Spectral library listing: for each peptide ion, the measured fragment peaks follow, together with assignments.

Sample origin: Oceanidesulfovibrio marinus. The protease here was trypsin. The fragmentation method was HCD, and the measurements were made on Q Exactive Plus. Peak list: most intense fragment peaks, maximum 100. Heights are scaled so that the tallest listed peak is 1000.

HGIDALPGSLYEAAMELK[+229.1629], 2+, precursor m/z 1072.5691
[110.0715 227] (immonium H)
[136.0755 17] (immonium Y)
[143.1178 15] (GI-CO internal)
[167.0926 24] (a2)
[170.8631 25]
[170.8723 12]
[170.9745 15]
[171.1127 13] (GI internal)
[195.0875 277] (b2)
[230.1700 117] (intact tag)
[242.1132 16] (PGS internal)
[248.1805 13]
[263.1495 14]
[280.1756 24] (a3)
[286.1394 38] (GID internal)
[290.1605 92] (b3-H2O)
[300.1548 37] (IDA internal)
[308.1711 157] (b3)
[322.1867 18]
[325.1971 12]
[329.1811 23]
[344.2129 18]
[355.1974 14] (LPGS internal)
[357.1763 101] (GIDA internal)
[358.2274 15]
[359.2129 13]
[376.2750 246] (y1)
[381.1508 23]
[400.2756 15]
[405.1874 43] (b4-H2O)
[423.1981 263] (b4)
[425.2382 13]
[442.2650 31]
[449.2143 16]
[466.2401 90] (a5)
[470.2598 44]
[472.2961 19]
[476.2243 52] (b5-H2O)
[477.3227 24]
[489.3593 146] (y2)
[491.2625 13]
[494.2350 489] (b5)
[518.2686 20]
[536.2803 14]
[559.3298 23]
[561.3132 25]
[562.2971 44]
[564.3558 35]
[579.3243 357] (a6)
[589.3087 96] (b6-H2O)
[607.3193 1000] (b6)
[618.4015 82] (y3)
[632.3052 21]
[647.3021 19] (PGSLYE internal)
[679.3814 36]
[702.3787 25]
[704.3682 25] (b7)
[718.3383 16]
[745.4053 20]
[749.4420 85] (y4)
[754.4451 18]
[756.5176 41]
[761.3967 20] (b8)
[763.3893 13]
[769.4103 57] (y12(2+))
[789.3786 21]
[792.4605 15]
[820.4818 79] (y5)
[830.4131 13] (b9-H2O)
[844.4792 17]
[848.4257 23] (b9)
[859.4299 23]
[872.4851 19]
[879.4985 16]
[883.9189 13]
[891.5159 95] (y6)
[959.5012 29]
[961.5106 27] (b10)
[987.5134 100]
[1008.5406 14]
[1016.5209 26]
[1017.5072 17]
[1020.5590 63] (y7)
[1045.5488 35]
[1049.4575 19]
[1051.0986 92]
[1063.5618 69] (precursor-H2O(2+))
[1118.5559 17]
[1124.5734 16] (b11)
[1162.5446 15]
[1183.6221 79] (y8)
[1296.7008 38] (y9)
[1383.7390 23] (y10)
[1440.7637 47] (y11)
[1519.7974 28] (y12-H2O)
[1520.8049 30] (y12-H2O 13C)
[1537.8127 684] (y12)
[1650.8970 44] (y13)
[1721.9347 39] (y14)
[1836.9565 25] (y15)
Chance of being right: 99%

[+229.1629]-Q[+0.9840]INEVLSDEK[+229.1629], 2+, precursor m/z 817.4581
[136.0755 30]
[159.1330 23]
[173.1492 41]
[175.1186 31]
[175.1560 34]
[176.1592 75]
[183.1491 29]
[188.1591 29]
[204.3570 44]
[204.3694 42]
[204.4825 38]
[204.4948 34]
[204.6188 21]
[211.1436 27]
[220.1700 24]
[220.1794 24]
[220.1887 19]
[230.1698 636] (intact tag)
[248.0578 19]
[248.1802 84]
[299.0609 22]
[301.6714 24]
[313.2430 19]
[331.2174 110] (a1)
[355.0688 24]
[359.2119 388] (b1)
[376.2747 321] (y1)
[380.1797 29]
[433.2948 50]
[444.3014 59] (a2)
[472.2961 193] (b2)
[477.3231 45]
[487.3071 34] (y2-H2O)
[489.3221 23]
[505.3175 638] (y2)
[510.8261 87]
[527.2474 32]
[558.3441 27] (a3)
[584.3597 17]
[586.3372 90] (b3)
[591.3346 21]
[620.3450 107] (y3)
[623.3740 36]
[623.8733 1000]
[626.3176 42]
[663.3856 42]
[670.3397 20]
[686.3890 23]
[687.3881 28] (a4)
[704.4183 45]
[707.3757 168] (y4)
[715.3813 265] (b4)
[732.3560 33]
[735.4390 29]
[735.9326 50]
[740.3580 33]
[765.3983 17]
[786.4543 40] (a5)
[789.4026 26]
[790.4338 22]
[791.1061 18]
[794.4517 22]
[802.7609 20]
[808.4514 167] (precursor-H2O(2+))
[808.9464 264] (precursor-NH3(2+))
[811.7604 42]
[812.0933 24]
[812.4294 18]
[813.4497 17]
[814.4500 232] (b5)
[820.4596 201] (y5)
[827.3915 37]
[894.4485 19]
[919.5286 113] (y6)
[926.4615 40]
[927.5405 125] (b6)
[987.9927 17]
[1014.5644 44] (b7)
[1048.5729 42] (y7)
[1088.6125 32]
[1089.6173 37]
[1092.6248 25]
[1111.5793 19] (b8-H2O)
[1129.5927 259] (b8)
[1146.5864 43]
[1147.0819 72]
[1162.6129 132] (y8)
[1204.5507 224]
[1246.7428 23]
[1258.6337 65] (b9)
[1275.7018 77] (y9)
[1276.6871 60]
[1404.7341 36]
[1458.7549 26]
[1459.7589 28]
[1462.7505 20]
[1475.7762 170]
[1476.7803 183]
[1477.7823 191]
[1479.7843 151]
Chance of being right: 99%